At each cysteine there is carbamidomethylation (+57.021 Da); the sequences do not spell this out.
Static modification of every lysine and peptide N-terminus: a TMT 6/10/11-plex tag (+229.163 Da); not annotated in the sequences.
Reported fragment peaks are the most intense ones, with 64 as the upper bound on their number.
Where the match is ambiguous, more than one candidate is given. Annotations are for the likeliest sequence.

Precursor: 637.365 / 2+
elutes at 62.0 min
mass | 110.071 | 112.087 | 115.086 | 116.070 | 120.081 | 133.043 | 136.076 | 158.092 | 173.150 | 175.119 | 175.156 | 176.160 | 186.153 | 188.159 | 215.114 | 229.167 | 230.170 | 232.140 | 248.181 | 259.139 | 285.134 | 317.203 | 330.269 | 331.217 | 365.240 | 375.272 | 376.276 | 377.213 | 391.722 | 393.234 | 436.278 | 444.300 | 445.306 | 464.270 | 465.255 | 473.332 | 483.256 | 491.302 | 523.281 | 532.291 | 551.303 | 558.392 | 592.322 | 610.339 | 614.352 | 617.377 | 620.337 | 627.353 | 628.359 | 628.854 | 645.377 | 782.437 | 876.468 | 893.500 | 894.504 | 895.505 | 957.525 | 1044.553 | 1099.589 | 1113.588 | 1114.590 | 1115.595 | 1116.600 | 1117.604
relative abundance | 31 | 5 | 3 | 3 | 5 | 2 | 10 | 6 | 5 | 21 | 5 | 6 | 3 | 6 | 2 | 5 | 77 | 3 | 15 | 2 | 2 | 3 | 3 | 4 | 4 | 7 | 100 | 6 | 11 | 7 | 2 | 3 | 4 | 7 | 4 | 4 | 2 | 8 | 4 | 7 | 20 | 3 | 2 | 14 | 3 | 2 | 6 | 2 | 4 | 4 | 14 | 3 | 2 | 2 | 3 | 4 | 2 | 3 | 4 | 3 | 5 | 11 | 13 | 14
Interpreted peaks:
175.119: y1 +R
232.140: y2 +G
957.525: y9
317.203: b1 +S
532.291: b4 +SGA
645.377: b5 +L
782.437: b6 +H
391.722: b6 2+
465.255: b7 2+ +F
158.092: y1-NH3
215.114: y2-NH3
617.377: a5
628.359: precursor-H2O 2+
628.854: precursor-NH3 2+
110.071: immonium H
112.087: immonium R-NH3
120.081: immonium F
230.170: cleaved tag
What it could be:
  SSGALHFLGR	very strong, 99%
Modifications: only the fixed ones
Molecular formula: C54[13C]4H93N16[15N]O15
Cleavages seen: 7 of 9
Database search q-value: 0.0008
Observed mass: 1272.715 Da
Residues whose order the peaks leave open: S2-A4

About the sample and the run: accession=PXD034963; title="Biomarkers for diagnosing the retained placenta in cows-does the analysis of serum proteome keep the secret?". Organism of origin: Bos taurus. The study asked whether the serum proteome of dairy cows reveals biomarkers of retained placenta. Serum collected 12-24 h after calving from 9 cows with retained placenta and 6 with physiologic puerperium was compared by TMT-labelled LC-MS/MS, with each run holding five samples plus a pooled internal standard. Sample conditions: material: serum; time: 12-24 h after calving; mixed groups: retained placenta and physiologic puerperium samples plus pooled internal standard. Enzymatic digestion was performed using trypsin. Analysis was carried out on Q Exactive.